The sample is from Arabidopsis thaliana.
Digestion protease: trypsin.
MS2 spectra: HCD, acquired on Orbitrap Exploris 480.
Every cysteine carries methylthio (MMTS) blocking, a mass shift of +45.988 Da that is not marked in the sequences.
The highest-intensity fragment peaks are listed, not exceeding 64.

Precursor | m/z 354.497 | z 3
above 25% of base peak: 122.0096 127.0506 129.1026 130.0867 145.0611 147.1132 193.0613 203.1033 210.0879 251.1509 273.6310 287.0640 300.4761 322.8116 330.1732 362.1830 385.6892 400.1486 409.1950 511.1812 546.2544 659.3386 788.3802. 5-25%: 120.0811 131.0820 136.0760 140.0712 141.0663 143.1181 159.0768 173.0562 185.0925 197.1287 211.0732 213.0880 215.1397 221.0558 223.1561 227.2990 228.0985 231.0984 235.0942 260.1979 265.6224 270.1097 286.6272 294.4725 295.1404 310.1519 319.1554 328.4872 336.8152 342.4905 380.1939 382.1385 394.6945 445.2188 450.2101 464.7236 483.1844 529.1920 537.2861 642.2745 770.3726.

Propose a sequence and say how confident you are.
DGTELHCLK, probability 99%

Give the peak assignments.
147.1132 [y1], 260.1979 [y2], 409.1950 [y3], 546.2544 [y4], 273.6310 [y4²⁺], 659.3386 [y5], 330.1732 [y5²⁺], 788.3802 [y6], 394.6945 [y6²⁺], 445.2188 [y7²⁺], 173.0562 [b2], 129.1026 [y1-H2O], 130.0867 [y1-NH3], 770.3726 [y6-H2O], 385.6892 [y6-H2O²⁺], 464.7236 [y8-H2O²⁺], 145.0611 [a2], 131.0820 [GT-CO internal], 141.0663 [GT-H2O internal], 159.0768 [GT internal], 203.1033 [TE-CO internal], 213.0880 [TE-H2O internal], 223.1561 [LH-CO internal], 231.0984 [TE internal], 251.1509 [LH internal], 287.0640 [HC internal], 362.1830 [ELH-H2O internal], 380.1939 [ELH internal], 400.1486 [LHC internal], 529.1920 [ELHC internal]